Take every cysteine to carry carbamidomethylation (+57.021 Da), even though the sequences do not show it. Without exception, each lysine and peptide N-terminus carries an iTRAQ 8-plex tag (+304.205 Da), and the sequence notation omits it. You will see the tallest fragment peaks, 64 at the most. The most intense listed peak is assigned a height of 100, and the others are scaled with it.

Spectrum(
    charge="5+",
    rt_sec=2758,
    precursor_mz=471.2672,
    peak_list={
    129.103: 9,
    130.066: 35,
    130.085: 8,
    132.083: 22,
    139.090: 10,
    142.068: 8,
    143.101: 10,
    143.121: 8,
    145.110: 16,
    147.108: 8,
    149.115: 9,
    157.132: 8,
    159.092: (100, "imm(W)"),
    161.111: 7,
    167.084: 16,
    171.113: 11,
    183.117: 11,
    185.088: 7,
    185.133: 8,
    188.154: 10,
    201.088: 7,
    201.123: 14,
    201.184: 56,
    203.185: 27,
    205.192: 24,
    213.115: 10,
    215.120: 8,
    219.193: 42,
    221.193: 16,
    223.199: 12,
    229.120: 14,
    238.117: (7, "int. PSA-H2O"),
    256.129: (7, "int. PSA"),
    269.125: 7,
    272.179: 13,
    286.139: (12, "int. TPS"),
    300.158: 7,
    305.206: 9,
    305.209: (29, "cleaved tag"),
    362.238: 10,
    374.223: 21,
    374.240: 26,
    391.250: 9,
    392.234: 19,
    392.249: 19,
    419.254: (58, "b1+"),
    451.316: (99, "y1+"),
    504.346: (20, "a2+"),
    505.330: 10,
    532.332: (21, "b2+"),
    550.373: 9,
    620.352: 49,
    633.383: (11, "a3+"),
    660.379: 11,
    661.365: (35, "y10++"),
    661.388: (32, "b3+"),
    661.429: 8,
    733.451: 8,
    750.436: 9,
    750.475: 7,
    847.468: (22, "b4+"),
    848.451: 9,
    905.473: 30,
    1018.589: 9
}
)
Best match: NLEWIAGGTWTPSALK
Conf.: probable, 90%
PTMs: only the fixed ones; Error: -4.4 ppm; From protein: VWFA domain-containing protein (COL6A2, A0ABI8AFK9); Species: Felis catus; Precursor neutral mass: 2351.300 Da; Residues whose order the peaks leave open: I5-A6, G7-L15

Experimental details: Organism(s): Felis catus. Experimental condition: time: 7 days post-infection. Digestion: trypsin. The mass spectrometer used for acquisition was TripleTOF 5600.